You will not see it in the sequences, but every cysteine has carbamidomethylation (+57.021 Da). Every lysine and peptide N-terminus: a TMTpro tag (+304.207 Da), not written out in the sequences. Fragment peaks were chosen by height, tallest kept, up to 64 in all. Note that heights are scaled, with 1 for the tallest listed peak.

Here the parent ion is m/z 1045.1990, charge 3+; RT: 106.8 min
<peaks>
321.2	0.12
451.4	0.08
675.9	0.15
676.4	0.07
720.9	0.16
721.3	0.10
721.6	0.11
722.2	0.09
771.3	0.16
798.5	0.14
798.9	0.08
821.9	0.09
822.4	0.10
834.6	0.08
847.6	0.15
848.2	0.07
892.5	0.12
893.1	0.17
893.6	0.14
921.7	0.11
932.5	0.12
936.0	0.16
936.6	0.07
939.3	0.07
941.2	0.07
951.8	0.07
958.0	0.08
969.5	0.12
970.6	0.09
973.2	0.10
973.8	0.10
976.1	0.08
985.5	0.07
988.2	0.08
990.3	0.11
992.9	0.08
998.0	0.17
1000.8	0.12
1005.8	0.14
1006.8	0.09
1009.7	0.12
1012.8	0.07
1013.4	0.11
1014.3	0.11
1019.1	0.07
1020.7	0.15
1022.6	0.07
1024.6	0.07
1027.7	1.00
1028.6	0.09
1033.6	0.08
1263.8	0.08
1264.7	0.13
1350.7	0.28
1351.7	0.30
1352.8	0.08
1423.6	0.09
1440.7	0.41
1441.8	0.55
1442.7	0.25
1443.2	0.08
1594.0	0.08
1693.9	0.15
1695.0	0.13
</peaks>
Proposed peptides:
1) GVFEAIVDQSPFVPEETM[Oxidation]EEQK (high)
Modifications: oxidation on M18
Taxon: Homo sapiens
Measured neutral mass: 3132.575 Da
Order taken from the database: G1-I6, D8-Q9, P11-V13, P14-Q21
Annotated peaks:
y1	451.4
b10(2+)	675.9
y9(2+)	720.9
b13(2+)	847.6
y12(2+)	892.5
a6	893.6
b6	921.7
y13(2+)	936.0
b7	1020.7
y19(2+) or b9	1263.8
b10	1350.7
y9-17	1423.6
y9	1440.7
b13	1693.9
b13 iso1	1695.0

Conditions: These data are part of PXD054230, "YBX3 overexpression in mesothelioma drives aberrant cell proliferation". The sample originates from Homo sapiens. The study examines changes in RNA-binding proteins in malignant pleural mesothelioma using orthogonal organic phase separation (OOPS). Interfaces (RNA-bound proteins) and inputs (total proteome) of three patient-derived mesothelioma cell lines and healthy primary control cells grown under standard conditions were TMT-multiplexed and analysed, with each deposited result covering all cell lines. Conditions of this sample: material: cultured cells; extract: OOPS interface (RNA-bound proteins); mixed conditions: mesothelioma patient-derived cell lines 7T, 8T, 13T and healthy primary control cells. Cleavage enzyme: trypsin. Tandem mass spectra were obtained on Orbitrap Fusion Lumos by means of CID fragmentation. Fragments were measured at unit resolution, so match them within 0.5 m/z.